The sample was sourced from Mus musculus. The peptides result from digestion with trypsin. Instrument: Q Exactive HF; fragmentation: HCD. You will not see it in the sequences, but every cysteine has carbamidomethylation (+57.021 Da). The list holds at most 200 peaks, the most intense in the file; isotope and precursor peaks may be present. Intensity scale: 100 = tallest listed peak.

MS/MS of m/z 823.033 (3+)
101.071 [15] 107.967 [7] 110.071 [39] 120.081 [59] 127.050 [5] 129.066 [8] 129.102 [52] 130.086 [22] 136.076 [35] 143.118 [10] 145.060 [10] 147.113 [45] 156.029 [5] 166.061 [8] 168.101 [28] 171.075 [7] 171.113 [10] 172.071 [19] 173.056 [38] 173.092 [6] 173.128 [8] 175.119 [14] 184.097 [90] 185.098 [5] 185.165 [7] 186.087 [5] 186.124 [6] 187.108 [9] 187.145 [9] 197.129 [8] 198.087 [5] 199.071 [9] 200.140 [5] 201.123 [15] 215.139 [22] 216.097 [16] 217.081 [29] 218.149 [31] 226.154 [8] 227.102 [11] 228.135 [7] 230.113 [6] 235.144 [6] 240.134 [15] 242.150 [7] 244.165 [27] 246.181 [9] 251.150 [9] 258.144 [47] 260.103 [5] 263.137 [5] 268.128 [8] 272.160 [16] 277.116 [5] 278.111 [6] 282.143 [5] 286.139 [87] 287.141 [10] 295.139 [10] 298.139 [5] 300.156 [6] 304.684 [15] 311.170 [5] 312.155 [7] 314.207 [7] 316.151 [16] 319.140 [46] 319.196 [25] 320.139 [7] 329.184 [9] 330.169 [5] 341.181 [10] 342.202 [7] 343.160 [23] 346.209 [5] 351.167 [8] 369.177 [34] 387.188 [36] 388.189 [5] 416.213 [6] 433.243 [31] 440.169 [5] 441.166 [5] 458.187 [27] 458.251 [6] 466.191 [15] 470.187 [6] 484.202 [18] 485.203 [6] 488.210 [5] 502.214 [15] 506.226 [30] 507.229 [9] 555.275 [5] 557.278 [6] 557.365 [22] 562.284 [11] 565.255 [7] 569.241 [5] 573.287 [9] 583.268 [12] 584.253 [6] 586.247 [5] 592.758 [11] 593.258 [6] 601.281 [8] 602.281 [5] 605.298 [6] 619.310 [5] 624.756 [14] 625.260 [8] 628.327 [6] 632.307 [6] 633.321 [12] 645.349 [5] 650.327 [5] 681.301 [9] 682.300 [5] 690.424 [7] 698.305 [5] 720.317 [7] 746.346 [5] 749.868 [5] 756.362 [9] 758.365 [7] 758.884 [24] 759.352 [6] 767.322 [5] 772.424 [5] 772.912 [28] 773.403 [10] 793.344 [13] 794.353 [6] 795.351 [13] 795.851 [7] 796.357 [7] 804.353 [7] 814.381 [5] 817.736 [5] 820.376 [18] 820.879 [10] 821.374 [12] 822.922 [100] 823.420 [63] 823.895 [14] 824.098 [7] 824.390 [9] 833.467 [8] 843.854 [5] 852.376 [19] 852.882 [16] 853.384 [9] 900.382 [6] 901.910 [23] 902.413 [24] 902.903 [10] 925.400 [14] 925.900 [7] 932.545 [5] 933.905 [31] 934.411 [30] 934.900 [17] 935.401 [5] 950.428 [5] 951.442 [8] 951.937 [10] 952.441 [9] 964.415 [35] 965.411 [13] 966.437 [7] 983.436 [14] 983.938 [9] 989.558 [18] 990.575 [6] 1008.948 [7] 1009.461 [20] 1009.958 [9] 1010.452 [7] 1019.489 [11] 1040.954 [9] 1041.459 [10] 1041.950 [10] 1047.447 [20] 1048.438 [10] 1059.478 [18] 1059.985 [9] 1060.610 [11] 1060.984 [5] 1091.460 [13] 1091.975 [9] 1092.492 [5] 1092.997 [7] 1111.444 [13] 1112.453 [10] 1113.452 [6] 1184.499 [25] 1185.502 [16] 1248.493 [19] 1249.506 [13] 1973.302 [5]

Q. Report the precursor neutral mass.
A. First m/z − 1.00728, then × 3: 2466.077 Da.

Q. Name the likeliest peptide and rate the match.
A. DGLTDVYNK[+100.0160]IHM[+15.9949]GNCAENTAK
Posterior probability: 99%

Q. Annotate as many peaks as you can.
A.
m/z 147.11: y1
m/z 218.15: y2
m/z 319.20: y3
m/z 433.24: y4
m/z 562.28: y5
m/z 633.32: y6
m/z 793.34: y7
m/z 964.42: y9
m/z 1111.44: y10
m/z 1248.49: y11
m/z 624.76: y11^2
m/z 681.30: y12^2
m/z 795.35: y13^2
m/z 852.38: y14^2
m/z 933.91: y15^2
m/z 983.44: y16^2
m/z 1040.95: y17^2
m/z 173.06: b2
m/z 286.14: b3
m/z 387.19: b4
m/z 502.21: b5
m/z 601.28: b6
m/z 129.10: y1-H2O
m/z 130.09: y1-NH3
m/z 200.14: y2-H2O
m/z 201.12: y2-NH3
m/z 416.21: y4-NH3
m/z 1047.45: y10-CH4SO
m/z 592.76: y11-CH4SO^2
m/z 820.38: y14-CH4SO^2
m/z 843.85: y14-NH3^2
m/z 901.91: y15-CH4SO^2
m/z 925.40: y15-NH3^2
m/z 951.44: y16-CH4SO^2
m/z 268.13: b3-H2O
m/z 369.18: b4-H2O
m/z 484.20: b5-H2O
m/z 583.27: b6-H2O
m/z 145.06: a2
m/z 258.14: a3
m/z 573.29: a6
m/z 143.12: int GL-CO
m/z 171.11: int GL
m/z 172.07: int GN
m/z 173.09: int TA
m/z 187.15: int LT-CO
m/z 197.13: int LT-H2O
m/z 198.09: int NT-H2O
m/z 199.07: int TD-H2O
m/z 215.14: int LT
m/z 216.10: int NT
m/z 217.08: int TD
m/z 235.14: int VY-CO
m/z 251.15: int IH
m/z 263.14: int VY
m/z 272.16: int GLT
m/z 278.11: int YN
m/z 298.14: int TDV-H2O
m/z 314.21: int K[+100.0160]I-CO
m/z 316.15: int TDV
m/z 342.20: int K[+100.0160]I
m/z 343.16: int NK[+100.0160]
m/z 506.23: int YNK[+100.0160]
m/z 619.31: int YNK[+100.0160]I
m/z 110.07: Imm-H
m/z 136.08: Imm-Y
m/z 287.14: b3 M+1
m/z 388.19: b4 M+1
m/z 485.20: b5-H2O M+1
m/z 507.23: int YNK[+100.0160] M+1
m/z 593.26: y11-CH4SO^2 M+1
m/z 602.28: b6 M+1
m/z 625.26: y11^2 M+1
m/z 794.35: y7 M+1
m/z 795.85: y13^2 M+1
m/z 796.36: y13^2 M+2
m/z 820.88: y14-CH4SO^2 M+1
m/z 821.37: y14-CH4SO^2 M+2
m/z 852.88: y14^2 M+1
m/z 853.38: y14^2 M+2
m/z 902.41: y15-CH4SO^2 M+1
m/z 925.90: y15-NH3^2 M+1
m/z 934.41: y15^2 M+1
m/z 951.94: y16-CH4SO^2 M+1
m/z 952.44: y16-CH4SO^2 M+2
m/z 965.41: y9 M+1
m/z 983.94: y16^2 M+1
m/z 1041.46: y17^2 M+1
m/z 1112.45: y10 M+1
m/z 1113.45: y10 M+2
m/z 1249.51: y11 M+1

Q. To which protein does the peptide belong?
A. Acetyl-CoA acetyltransferase, mitochondrial (Acat1, Q8QZT1), residues 179 to 199.

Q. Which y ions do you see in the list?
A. y1, y2, y3, y4, y5, y6, y7, y9, y10, y11, y12, y13, y14, y15, y16 and y17.

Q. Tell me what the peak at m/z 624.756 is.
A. m/z 624.756 = y11^2; the last 11 residues (HMGNCAENTAK), charge 2+.